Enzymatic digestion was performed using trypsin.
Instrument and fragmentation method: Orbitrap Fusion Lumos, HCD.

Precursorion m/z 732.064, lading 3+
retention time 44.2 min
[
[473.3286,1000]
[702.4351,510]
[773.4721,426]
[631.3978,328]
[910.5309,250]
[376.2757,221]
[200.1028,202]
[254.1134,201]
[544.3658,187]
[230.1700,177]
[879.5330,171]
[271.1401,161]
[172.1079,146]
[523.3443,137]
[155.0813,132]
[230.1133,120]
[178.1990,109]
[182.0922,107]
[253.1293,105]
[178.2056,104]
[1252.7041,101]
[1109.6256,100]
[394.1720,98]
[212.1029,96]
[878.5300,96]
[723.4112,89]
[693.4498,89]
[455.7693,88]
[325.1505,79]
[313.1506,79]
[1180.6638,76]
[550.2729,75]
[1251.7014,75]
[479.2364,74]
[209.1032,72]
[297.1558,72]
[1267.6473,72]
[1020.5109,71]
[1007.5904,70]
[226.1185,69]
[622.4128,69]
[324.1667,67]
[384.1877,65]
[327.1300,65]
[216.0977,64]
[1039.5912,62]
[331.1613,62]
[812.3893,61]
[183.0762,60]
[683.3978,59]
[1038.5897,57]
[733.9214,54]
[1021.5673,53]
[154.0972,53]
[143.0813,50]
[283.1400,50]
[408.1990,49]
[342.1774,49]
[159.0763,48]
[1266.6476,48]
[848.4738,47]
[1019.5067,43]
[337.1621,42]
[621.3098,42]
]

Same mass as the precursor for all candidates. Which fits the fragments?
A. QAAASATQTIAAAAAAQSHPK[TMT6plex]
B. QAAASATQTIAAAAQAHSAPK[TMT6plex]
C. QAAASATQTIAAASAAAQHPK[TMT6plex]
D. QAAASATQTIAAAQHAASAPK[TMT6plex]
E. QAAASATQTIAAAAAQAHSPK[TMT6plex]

D (QAAASATQTIAAAQHAASAPK[TMT6plex]). The number of matched b and y ions is 9 for A, 11 for B, 9 for C, 15 for D and 9 for E.

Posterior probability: 99%
Ions assigned:
- y1, 376.2757
- y2, 473.3286
- y3, 544.3658
- y4, 631.3978
- y5, 702.4351
- y6, 773.4721
- y7, 910.5309
- y7^2, 455.7693
- y8, 1038.5897
- y9, 1109.6256
- y10, 1180.6638
- y11, 1251.7014
- b2, 200.1028
- b3, 271.1401
- b4, 342.1774
- y8-17, 1021.5673
- b2-18, 182.0922
- b2-17, 183.0762
- b3-18, 253.1293
- b3-17, 254.1134
- b4-18, 324.1667
- b4-17, 325.1505
- b9-18, 812.3893
- b14-18, 1266.6476
- a2, 172.1079
- int(AA), 143.0813
- int(AS), 159.0763
- int(HA), 209.1032
- int(TQ-18), 212.1029
- int(TQ), 230.1133
- int(TQT-18), 313.1506
- int(TQT), 331.1613
- int(AQH), 337.1621
- int(AAQH), 408.1990
- whole tag, 230.1700
- y8 13C, 1039.5912
- y11 13C, 1252.7041
- b14-18 13C, 1267.6473